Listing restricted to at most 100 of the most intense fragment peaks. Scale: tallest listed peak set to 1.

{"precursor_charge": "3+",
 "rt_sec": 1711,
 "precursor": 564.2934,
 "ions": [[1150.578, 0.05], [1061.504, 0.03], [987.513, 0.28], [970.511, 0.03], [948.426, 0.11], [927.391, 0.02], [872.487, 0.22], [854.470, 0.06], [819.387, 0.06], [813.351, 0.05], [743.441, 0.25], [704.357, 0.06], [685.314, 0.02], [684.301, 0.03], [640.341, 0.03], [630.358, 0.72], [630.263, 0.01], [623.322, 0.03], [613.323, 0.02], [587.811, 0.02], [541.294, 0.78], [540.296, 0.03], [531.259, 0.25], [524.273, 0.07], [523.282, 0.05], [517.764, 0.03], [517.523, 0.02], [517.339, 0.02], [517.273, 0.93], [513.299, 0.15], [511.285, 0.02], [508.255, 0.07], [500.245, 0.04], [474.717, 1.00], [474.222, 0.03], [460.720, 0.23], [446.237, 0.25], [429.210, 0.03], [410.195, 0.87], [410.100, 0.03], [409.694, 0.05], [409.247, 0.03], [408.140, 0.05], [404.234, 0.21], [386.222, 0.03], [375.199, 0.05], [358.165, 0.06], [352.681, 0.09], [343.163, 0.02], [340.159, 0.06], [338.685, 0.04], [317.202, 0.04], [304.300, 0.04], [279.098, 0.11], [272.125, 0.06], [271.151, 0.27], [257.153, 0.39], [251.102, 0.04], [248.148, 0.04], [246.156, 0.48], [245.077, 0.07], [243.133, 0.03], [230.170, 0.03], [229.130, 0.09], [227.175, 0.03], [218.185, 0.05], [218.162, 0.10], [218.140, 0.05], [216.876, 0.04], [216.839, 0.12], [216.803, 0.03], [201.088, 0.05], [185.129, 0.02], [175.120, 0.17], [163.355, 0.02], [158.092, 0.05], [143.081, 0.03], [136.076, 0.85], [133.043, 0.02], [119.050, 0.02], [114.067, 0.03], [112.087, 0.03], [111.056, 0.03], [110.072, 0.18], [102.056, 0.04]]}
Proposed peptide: (tmt)-SSHYDELLAAEAR
Posterior probability: 0.99
Other possibilities: none
Mods: a TMT 6/10/11-plex tag on the N-terminus
Monoisotopic mass: 1689.8525 Da
Mass error: +3.5 ppm
Bond coverage: 12 of 12
Neutral mass: 1689.858 Da
Order taken from the database: none
Explained peaks: 102.056 is imm E, 110.072 is imm H, 112.087 is imm R-17, 136.076 is imm Y, 143.081 is int. AA, 158.092 is y1-17, 175.120 is y1, 185.129 is int. LA, 201.088 is int. AE, 227.175 is int. LL, 229.130 is y2-17, 230.170 is intact tag, 243.133 is int. EL, 245.077 is int. DE, 246.156 is y2, 251.102 is int. YD-28, 271.151 is b3^2+, 272.125 is int. AAE, 279.098 is int. YD, 317.202 is b1, 343.163 is int. AAEA, 352.681 is b4^2+, 358.165 is int. DEL, 375.199 is y3, 386.222 is b2-18, 404.234 is b2, 408.140 is int. YDE, 410.195 is b5^2+, 429.210 is y4-17, 446.237 is y4, 474.717 is b6^2+, 500.245 is y5-17, 513.299 is a3, 517.273 is y5, 523.282 is b3-18, 531.259 is b7^2+, 541.294 is b3, 623.322 is b9^2+, 630.358 is y6, 704.357 is b4, 743.441 is y7, 819.387 is b5, 854.470 is y8-18, 872.487 is y8, 948.426 is b6, 987.513 is y9, 1061.504 is b7, 1150.578 is y10

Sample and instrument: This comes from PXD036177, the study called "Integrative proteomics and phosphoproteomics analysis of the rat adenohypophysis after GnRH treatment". Origin (species): Rattus norvegicus. The sample: material: adenohypophysis; multiplexed conditions: negative control and GnRH (gonadorelin) treated. Enzyme used for proteolysis: trypsin. Data were collected with HCD fragmentation on Q Exactive HF.